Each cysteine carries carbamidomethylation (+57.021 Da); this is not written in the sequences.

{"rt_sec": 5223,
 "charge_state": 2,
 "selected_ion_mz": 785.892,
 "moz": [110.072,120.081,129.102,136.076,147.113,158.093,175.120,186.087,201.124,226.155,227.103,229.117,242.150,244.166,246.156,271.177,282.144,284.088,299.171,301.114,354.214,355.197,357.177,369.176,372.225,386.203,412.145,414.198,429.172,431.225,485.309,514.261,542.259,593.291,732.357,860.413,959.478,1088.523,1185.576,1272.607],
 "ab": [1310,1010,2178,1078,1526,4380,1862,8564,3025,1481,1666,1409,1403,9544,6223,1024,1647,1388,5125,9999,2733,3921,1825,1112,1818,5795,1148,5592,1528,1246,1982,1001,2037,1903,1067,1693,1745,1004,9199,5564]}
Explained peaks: 175.12 (y1 +R), 246.16 (y2 +A), 732.36 (y6), 860.41 (y7 +Q), 959.48 (y8 +V), 1088.52 (y9 +E), 1185.58 (y10 +P), 593.29 (y10 2+), 1272.61 (y11 +S), 186.09 (b2 +NA), 299.17 (b3 +L), 386.20 (b4 +S), 282.14 (b3-NH3), 369.18 (b4-NH3), 158.09 (a2), 271.18 (a3), 201.12 (internal LS), 227.10 (internal PE), 229.12 (internal EV), 357.18 (internal EVQ)
Peptide call: NALSPEVQEEIDAR
How sure: confident
Modified residues: none | Bond coverage: 9 of 13 | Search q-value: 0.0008 | Taxon: Caenorhabditis elegans | Specificity: one end was not made by the enzyme | Residues the ladder does not order: N1-A2, E9-D12

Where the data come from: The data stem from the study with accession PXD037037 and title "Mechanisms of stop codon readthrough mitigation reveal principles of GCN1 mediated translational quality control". Species in the dataset: Caenorhabditis elegans and Homo sapiens. Cleaved with trypsin. MS2 spectra: HCD, acquired on Q Exactive HF.